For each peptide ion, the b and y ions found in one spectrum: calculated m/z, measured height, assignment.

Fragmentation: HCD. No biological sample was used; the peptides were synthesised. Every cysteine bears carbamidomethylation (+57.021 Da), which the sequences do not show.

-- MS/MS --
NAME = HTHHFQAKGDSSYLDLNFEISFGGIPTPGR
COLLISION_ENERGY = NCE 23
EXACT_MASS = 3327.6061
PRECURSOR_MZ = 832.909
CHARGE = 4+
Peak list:
175.119; 43 (y1) | 264.150; 226 (y5 2+) | 320.692; 29 (y6 2+) | 329.193; 205 (y3)
527.294; 999 (y5) | 575.597; 22 (b15 3+) | 613.292; 41 (b16 3+) | 640.378; 86 (y6)
651.306; 57 (b17 3+) | 697.399; 196 (y7) | 700.329; 140 (b18 3+) | 743.343; 244 (b19 3+)
754.421; 346 (y8) | 805.379; 129 (b14 2+) | 862.892; 57 (b15 2+) | 878.079; 77 (b23 3+)
897.086; 111 (b24 3+) | 901.489; 158 (y9) | 919.434; 77 (b16 2+) | 934.781; 42 (b25 3+)
976.456; 180 (b17 2+) | 988.521; 202 (y10) | 998.512; 314 (y18 2+) | 1049.990; 48 (b18 2+)
1101.605; 68 (y11) | 1114.511; 206 (b19 2+) | 1171.053; 85 (b20 2+) | 1171.569; 144 (y22 2+)
1214.569; 52 (b21 2+) | 1345.125; 151 (b24 2+) | 1401.667; 77 (b25 2+)

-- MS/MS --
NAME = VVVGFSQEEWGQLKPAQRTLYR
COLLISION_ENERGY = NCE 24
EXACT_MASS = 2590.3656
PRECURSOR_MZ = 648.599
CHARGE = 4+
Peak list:
175.119; 29 (y1) | 199.144; 498 (b2) | 298.213; 92 (b3) | 303.175; 12 (y7 3+)
355.234; 52 (b4) | 502.302; 25 (b5) | 502.785; 54 (y8 2+) | 539.639; 20 (y13 3+)
566.833; 17 (y9 2+) | 623.375; 22 (y10 2+) | 625.667; 49 (y15 3+) | 668.353; 87 (y16 3+)
697.364; 282 (y17 3+) | 715.915; 39 (y12 2+) | 746.387; 181 (y18 3+) | 765.394; 664 (y19 3+)
798.417; 999 (y20 3+) | 806.425; 18 (b21 3+) | 808.955; 34 (y13 2+) | 831.440; 79 (y21 3+)
873.476; 26 (y14 2+) | 937.997; 25 (y15 2+)

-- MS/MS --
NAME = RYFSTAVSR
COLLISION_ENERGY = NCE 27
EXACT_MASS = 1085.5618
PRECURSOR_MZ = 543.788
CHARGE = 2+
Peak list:
175.119; 712 (y1) | 262.151; 82 (y2) | 320.172; 73 (b2) | 533.304; 87 (y5)
620.336; 136 (y6) | 655.320; 99 (b5) | 726.357; 511 (b6) | 767.405; 434 (y7)
825.425; 657 (b7) | 912.457; 615 (b8) | 930.468; 999 (y8)

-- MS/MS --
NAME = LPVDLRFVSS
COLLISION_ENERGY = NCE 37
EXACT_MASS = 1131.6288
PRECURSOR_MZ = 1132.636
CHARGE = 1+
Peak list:
193.082; 26 (y2) | 211.144; 128 (b2) | 310.213; 47 (b3) | 425.239; 295 (b4)
538.324; 47 (b5) | 595.320; 67 (y5) | 694.425; 156 (b6) | 708.404; 999 (y6)
823.431; 37 (y7) | 841.493; 31 (b7) | 940.561; 33 (b8) | 1019.552; 30 (y9)
1027.594; 30 (b9)